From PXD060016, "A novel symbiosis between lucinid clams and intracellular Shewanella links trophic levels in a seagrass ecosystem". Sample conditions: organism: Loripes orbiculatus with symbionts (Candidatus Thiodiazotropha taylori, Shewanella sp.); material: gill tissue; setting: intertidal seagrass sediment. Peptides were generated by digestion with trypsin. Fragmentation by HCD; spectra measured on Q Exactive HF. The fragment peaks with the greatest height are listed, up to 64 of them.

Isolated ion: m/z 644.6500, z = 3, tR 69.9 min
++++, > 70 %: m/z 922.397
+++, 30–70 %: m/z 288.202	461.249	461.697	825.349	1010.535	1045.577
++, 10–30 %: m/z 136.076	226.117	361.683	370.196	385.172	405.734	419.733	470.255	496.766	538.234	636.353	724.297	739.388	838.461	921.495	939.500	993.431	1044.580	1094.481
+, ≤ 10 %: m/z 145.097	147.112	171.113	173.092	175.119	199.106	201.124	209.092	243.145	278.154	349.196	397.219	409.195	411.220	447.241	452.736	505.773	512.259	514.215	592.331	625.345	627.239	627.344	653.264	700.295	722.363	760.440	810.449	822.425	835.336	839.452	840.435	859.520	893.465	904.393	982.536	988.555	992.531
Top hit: [+26.0157]-KGHYLNVTAPTADEMMK, probability 0.85
Share of listed intensity explained: 71%; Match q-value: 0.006; Protein match: Form I ribulose bisphosphate carboxylase large subunit (JAZ07_16005, A0A9E4N5G2); Residues: 228-244; Order not fixed by the main ion series: K1-H3
What each peak is: imm Y at 136.076, internal TA-CO at 145.097, y1 at 147.112, internal PT-CO at 171.113, internal TA at 173.092, internal PT at 199.106, internal VT at 201.124, y2 at 278.154, b3 at 349.196, b6-NH3^2 at 361.683, b6^2 at 370.196, internal PTAD at 385.172, y3 at 409.195, b7-NH3^2 at 411.220, b7^2 at 419.733, b8-H2O^2 at 461.249, y8^2 at 461.697, b8^2 at 470.255, b9-H2O^2 at 496.766, b9^2 at 505.773, b4 at 512.259, internal PTADE at 514.215, y4 at 538.234, b5 at 625.345, y5 at 653.264, b6-NH3 at 722.363, y6 at 724.297, b6 at 739.388, y7 at 825.349, b7 at 838.461, y8-H2O at 904.393, b8-H2O at 921.495, y8 at 922.397, b8 at 939.500, b9-H2O at 992.531, y9 at 993.431, b9 at 1010.535, y10 at 1094.481